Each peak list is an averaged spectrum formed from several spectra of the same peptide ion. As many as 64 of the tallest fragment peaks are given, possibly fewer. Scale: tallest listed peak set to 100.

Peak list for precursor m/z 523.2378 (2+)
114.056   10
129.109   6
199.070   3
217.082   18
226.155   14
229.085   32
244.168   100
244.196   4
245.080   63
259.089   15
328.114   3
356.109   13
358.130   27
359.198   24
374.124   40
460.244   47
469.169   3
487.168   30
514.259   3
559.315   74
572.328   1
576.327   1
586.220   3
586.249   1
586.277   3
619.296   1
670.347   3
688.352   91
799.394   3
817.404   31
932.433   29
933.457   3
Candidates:
#1 [+42.0106]-ADEEVTDPK: secure, 99%
Elemental formula: C43H68N10O20
Calculated mass: 1044.4611 Da
Bond coverage: 7 of 8
Fragment matches: 244.168 (y2), 359.198 (y3), 460.244 (y4), 559.315 (y5), 688.352 (y6), 817.404 (y7), 932.433 (y8), 114.056 (b1), 229.085 (b2), 358.130 (b3), 487.168 (b4), 586.249 (b5), 226.155 (y2-H2O), 670.347 (y6-H2O), 799.394 (y7-H2O), 469.169 (b4-H2O), 199.070 (int TD-H2O), 217.082 (int TD), 245.080 (int DE), 356.109 (int DEE-H2O), 374.124 (int DEE)

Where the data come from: The sample analysed here came from Zea mays. The peptide ions were fragmented by CID.